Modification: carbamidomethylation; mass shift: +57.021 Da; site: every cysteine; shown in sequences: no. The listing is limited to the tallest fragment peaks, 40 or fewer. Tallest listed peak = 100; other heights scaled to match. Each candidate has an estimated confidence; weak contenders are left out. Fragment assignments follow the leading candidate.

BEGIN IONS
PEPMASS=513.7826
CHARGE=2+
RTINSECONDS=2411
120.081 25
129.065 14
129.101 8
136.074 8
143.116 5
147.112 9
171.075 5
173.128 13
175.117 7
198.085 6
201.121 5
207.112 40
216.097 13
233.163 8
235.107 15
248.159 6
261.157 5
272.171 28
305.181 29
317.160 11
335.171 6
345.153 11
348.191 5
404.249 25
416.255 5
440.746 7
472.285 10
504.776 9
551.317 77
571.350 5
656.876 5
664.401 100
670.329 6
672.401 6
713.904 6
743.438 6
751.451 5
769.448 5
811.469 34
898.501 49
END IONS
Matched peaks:
ion	m/z
y1	147.11
y2	248.16
y3	305.18
y4	404.25
y5	551.32
y6	664.40
y7	811.47
y8	898.50
b2	129.07
b3	216.10
y1-H2O	129.10
y8-H2O²⁺	440.75
b3-H2O	198.09
b4-H2O	345.15
precursor-H2O²⁺	504.78
int(SF-CO)	207.11
int(FI-CO)	233.16
int(SF)	235.11
int(FI)	261.16
int(SFI)	348.19
F immonium	120.08
Putative peptide: GASFIFVGTK (confident, 99%)
Share of listed intensity explained: 77%
Backbone bonds with an ion: 8 of 9
Residues the ladder does not order: G1-A2

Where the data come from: The protease used was trypsin. Precursors were fragmented using HCD; instrument: LTQ Orbitrap Elite.